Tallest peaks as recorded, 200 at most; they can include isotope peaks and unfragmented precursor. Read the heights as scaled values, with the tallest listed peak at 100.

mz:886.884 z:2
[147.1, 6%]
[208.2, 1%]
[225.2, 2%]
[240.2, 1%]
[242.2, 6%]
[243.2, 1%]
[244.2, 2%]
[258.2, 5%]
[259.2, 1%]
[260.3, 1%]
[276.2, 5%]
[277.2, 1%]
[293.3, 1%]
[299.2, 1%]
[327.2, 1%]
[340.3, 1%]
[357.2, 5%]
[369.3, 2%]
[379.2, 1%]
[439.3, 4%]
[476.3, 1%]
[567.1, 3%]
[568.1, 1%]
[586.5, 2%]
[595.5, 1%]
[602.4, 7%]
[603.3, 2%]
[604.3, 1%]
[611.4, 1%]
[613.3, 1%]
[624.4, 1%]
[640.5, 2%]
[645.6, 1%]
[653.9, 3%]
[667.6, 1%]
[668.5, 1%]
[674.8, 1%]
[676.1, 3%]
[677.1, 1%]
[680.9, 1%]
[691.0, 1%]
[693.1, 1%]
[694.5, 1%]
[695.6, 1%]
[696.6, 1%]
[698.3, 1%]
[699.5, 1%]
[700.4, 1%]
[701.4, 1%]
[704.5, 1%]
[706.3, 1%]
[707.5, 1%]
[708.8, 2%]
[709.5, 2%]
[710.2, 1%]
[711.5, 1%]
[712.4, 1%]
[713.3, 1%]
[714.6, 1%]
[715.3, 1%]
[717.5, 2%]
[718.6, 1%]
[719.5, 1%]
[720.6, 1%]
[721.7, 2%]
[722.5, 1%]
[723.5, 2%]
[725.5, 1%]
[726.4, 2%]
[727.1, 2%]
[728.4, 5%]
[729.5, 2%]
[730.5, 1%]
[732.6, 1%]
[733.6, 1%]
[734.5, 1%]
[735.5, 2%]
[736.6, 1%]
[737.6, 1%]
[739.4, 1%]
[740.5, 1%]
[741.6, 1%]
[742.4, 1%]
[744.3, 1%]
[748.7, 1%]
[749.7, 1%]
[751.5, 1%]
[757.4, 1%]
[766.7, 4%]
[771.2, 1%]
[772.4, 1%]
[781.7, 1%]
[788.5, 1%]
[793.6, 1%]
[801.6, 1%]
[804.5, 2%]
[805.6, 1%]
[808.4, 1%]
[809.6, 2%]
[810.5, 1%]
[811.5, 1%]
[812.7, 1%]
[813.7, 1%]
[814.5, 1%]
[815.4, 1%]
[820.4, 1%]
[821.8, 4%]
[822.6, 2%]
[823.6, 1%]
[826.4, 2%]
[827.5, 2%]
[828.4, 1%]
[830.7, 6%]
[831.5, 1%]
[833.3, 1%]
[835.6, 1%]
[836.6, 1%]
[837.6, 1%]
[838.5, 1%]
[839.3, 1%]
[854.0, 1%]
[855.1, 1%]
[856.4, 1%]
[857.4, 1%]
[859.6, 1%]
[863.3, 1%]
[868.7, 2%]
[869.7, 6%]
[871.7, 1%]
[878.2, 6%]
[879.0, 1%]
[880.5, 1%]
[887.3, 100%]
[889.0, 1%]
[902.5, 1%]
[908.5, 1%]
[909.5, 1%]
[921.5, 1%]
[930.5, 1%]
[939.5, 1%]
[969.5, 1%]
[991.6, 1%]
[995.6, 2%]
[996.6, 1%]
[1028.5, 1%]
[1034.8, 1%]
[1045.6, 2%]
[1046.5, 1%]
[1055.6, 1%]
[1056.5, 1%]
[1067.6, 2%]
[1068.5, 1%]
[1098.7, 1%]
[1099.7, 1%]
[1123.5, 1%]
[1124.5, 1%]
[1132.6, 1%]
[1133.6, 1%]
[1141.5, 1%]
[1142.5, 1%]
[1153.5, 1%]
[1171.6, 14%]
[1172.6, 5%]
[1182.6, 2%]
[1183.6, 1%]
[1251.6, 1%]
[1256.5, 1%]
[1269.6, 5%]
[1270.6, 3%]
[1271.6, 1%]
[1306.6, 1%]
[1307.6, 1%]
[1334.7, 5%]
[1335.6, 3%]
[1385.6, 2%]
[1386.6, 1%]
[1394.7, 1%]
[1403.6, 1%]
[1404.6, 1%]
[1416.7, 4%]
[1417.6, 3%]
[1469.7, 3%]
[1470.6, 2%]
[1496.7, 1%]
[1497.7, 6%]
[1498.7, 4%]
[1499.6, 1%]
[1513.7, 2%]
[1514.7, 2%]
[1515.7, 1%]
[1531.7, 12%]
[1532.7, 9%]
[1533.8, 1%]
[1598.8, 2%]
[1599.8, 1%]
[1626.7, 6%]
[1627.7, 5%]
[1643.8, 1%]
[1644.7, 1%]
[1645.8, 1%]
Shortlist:
#1 LQDFSDQLSDYYEK + a sodium ion in place of a proton (+21.982 Da) (site open) | 0.90
Fragment ions:
ion	m/z
y(1)	147.1
y(2)	276.2
y(3)	439.3
y(4)	602.4
y(5)	717.5
y(6)	804.5
y(8)	1045.6
y(9)	1182.6
y(10)	1269.6
y(11)	1416.7
y(12)	1531.7
y(12)++	766.7
y(13)++	830.7
b(2)	242.2
b(3)	357.2
b(6)	728.4
b(7)	856.4
b(8)	969.5
b(9)	1056.5
b(10)	1171.6
b(11)	1334.7
b(12)	1497.7
b(13)	1626.7
y(2)-H2O	258.2
y(10)-H2O	1251.6
y(12)-H2O	1513.7
y(12)-NH3	1514.7
b(2)-NH3	225.2
b(10)-H2O	1153.5
a(4)	476.3
a(11)	1306.6
a(12)	1469.7
a(13)	1598.8
p-H2O++	878.2
y(4) isotope	603.3
y(5) isotope	718.6
b(6) isotope	729.5
y(6) isotope	805.6
b(7) isotope	857.4
y(8) isotope	1046.5
b(10) isotope	1172.6
y(9) isotope	1183.6
y(10) isotope	1270.6
b(11) isotope	1335.6
y(11) isotope	1417.6
b(12) isotope	1498.7
y(12)-NH3 isotope	1515.7
y(12) isotope	1532.7
b(13) isotope	1627.7

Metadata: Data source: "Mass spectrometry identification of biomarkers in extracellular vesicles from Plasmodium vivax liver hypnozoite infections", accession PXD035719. Proteins were digested with trypsin. Fragmentation: HCD; instrument: Orbitrap Fusion Lumos. The fragment scans are low resolution (about ±0.5 m/z).